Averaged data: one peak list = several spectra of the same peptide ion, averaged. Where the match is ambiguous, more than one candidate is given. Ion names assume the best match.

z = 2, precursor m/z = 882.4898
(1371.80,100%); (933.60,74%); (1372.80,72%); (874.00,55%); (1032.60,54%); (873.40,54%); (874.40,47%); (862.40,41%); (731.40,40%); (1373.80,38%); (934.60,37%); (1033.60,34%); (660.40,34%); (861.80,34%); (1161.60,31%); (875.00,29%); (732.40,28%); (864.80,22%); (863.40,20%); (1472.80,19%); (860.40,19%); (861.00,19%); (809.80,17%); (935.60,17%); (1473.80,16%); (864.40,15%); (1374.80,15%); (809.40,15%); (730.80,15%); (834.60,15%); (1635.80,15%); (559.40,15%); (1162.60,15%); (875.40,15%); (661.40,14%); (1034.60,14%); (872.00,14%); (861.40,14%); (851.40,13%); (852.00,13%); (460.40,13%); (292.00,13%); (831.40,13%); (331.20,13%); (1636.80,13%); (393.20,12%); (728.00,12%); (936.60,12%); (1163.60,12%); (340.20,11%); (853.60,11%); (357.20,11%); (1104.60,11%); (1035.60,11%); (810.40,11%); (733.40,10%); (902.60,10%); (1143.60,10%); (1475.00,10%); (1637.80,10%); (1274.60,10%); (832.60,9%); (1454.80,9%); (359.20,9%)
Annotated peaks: y3 = 359.20, y4 = 460.40, y5 = 559.40, y6 = 660.40, y7 = 731.40, y8 = 862.40, y9 = 933.60, y10 = 1032.60, y11 = 1161.60, y12 = 1274.60, y13 = 1371.80, y14 = 1472.80, y15 = 1635.80, b3 = 393.20, b6 = 732.40, b7 = 831.40, b8 = 902.60, b10 = 1104.60, y11-H2O = 1143.60, y14-H2O = 1454.80, parent-H2O++ = 873.40, y6 13C = 661.40, b6 13C = 733.40, y8 13C = 863.40, y9 13C = 934.60, y11 13C = 1162.60, y13 13C = 1372.80, y14 13C = 1473.80, y15 13C = 1636.80
First choice: KYTPLEVAMATVTALR
Estimated confidence: 99%
Protein: Fructose-bisphosphate aldolase B (aldob, Q8JH71) | Protein positions: 243-258 | Species: Danio rerio | Order not fixed by the main ion series: A14-R16

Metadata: Source species: Danio rerio. Fragmented by CID. Fragment masses are of low resolution, good to about 0.5 m/z.